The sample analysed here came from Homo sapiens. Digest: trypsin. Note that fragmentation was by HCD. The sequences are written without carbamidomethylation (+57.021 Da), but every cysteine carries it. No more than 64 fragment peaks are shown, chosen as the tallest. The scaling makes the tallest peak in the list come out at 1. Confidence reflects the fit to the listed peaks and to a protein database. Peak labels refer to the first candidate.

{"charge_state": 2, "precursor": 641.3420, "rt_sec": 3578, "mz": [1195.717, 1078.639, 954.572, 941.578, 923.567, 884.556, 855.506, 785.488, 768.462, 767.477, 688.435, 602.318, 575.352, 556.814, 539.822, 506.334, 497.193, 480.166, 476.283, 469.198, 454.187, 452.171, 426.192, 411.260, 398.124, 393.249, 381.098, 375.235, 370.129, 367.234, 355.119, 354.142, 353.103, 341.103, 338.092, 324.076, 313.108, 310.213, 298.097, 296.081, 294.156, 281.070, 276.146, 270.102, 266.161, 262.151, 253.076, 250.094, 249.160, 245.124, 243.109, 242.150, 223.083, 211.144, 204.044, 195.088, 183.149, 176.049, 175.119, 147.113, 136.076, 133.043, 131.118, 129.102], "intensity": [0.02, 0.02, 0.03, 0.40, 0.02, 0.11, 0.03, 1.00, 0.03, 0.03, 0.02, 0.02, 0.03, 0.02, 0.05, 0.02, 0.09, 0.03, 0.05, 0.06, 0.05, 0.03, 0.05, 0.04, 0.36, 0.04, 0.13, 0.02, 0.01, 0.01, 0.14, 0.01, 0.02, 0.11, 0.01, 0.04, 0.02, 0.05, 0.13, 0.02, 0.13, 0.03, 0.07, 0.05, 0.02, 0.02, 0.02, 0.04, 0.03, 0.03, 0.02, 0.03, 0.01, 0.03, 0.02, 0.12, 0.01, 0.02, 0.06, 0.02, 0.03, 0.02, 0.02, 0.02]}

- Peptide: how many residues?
  11 residues in total.

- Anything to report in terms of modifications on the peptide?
  Yes, report carbamylation on the N-terminus.

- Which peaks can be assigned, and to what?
  175.12: y1 +R, 262.15: y2 +S, 375.24: y3 +I, 476.28: y4 +T, 575.35: y5 +V, 688.44: y6 +L, 785.49: y7 +P, 393.25: y7++, 884.56: y8 +V, 941.58: y9 +G, 1078.64: y10 +H, 539.82: y10++, 204.04: b1 +[Carbamyl]-C, 341.10: b2 +H, 398.12: b3 +G, 497.19: b4 +V, 245.12: y2-NH3, 767.48: y7-H2O, 768.46: y7-NH3, 923.57: y9-H2O, 176.05: a1, 313.11: a2, 370.13: a3, 469.20: a4, 183.15: internal-PL-CO, 195.09: internal-HG, 211.14: internal-PL, 294.16: internal-HGV, 310.21: internal-VPL, 367.23: internal-GVPL, 411.26: internal-PLVT, 133.04: immonium C(cam)

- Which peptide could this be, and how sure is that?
  [Carbamyl]-CHGVPLVTISR
Chance of being right: 99%

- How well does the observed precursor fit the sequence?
  Referenced to the computed m/z of 641.3402, the error is +2.7 ppm.